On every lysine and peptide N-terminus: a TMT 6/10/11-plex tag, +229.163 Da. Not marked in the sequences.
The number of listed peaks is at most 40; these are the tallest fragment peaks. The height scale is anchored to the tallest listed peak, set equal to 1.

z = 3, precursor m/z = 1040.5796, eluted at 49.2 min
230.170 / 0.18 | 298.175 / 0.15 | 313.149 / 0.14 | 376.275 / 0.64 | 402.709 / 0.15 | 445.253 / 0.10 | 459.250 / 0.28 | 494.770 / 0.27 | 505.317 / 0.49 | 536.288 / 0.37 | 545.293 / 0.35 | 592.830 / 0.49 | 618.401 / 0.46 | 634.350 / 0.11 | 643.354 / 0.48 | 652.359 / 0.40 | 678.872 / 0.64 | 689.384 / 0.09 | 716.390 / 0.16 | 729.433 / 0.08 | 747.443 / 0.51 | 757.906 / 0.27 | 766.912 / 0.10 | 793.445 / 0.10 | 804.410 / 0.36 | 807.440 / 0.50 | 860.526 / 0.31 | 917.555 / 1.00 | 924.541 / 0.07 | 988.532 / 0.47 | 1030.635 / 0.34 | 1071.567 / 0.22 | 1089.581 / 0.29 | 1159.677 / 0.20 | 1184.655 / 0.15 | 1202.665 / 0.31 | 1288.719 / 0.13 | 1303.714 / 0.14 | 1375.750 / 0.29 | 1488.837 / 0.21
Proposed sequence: AM(+15.99)LQDIATLTAGTVISEEIGLELEK
How sure: almost certain, 99%
Next best: none
Elemental formula: C131[13C]8H237N29[15N]2O46S
Theoretical neutral mass: 3118.7089 Da
Precursor mass error: +2.6 ppm
Explained intensity: 57%
Assigned peaks: 917.555 (y6), 376.275 (y1), 747.443 (y4), 505.317 (y2), 988.532 (b7), 618.401 (y3), 804.410 (b5), 1030.635 (y7), 860.526 (y5), 1202.665 (b9), 1089.581 (b8), 1375.750 (y10), 1071.567 (b8-H2O), 1488.837 (y11), 1159.677 (y8), 230.170 (cleaved tag), 1184.655 (b9-H2O), 1303.714 (b10), 1288.719 (y9), 689.384 (b4), 729.433 (y4-H2O)

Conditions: Protein digestion was performed with trypsin. Fragmentation was carried out by HCD.